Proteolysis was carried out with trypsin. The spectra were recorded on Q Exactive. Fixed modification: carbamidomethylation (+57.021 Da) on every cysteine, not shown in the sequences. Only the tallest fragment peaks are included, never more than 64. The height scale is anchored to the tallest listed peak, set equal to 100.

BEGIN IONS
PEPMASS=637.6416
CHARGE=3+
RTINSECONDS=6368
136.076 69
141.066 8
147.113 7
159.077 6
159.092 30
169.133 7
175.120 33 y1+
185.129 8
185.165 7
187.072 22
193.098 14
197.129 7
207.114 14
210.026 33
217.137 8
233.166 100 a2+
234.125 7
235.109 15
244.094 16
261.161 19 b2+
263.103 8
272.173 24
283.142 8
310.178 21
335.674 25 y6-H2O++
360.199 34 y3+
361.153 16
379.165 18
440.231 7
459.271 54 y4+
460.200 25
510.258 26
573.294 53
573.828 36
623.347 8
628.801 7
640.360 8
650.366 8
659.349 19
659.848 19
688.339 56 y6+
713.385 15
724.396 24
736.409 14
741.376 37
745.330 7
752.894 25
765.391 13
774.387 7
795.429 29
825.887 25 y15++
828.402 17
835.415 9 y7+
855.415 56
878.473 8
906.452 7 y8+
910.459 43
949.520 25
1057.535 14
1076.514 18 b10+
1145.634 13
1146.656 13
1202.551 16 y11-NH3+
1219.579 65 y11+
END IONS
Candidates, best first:
- FLDGMKPTDAFNDVANR [0.99]
Chemical formula: C83H127N23O27S
Monoisotopic mass: 1909.8992 Da
Precursor mass error: +1.9 ppm
Cleavages seen: 8 of 16
Order not shown by the fragments: F1-L2, D3-K6, P7-D9, N12-D13, A15-N16
Probable second peptide in the scan: MRGDLPANFDATIAEYK, charge 3, m/z 637.98; its peaks: 147.113 = y1+, 310.178 = y2+, 460.200 = b4+, 510.258 = y4+, 623.347 = y5+, 724.396 = y6+, 741.376 = b7+, 795.429 = y7+, 855.415 = b8+, 910.459 = y8+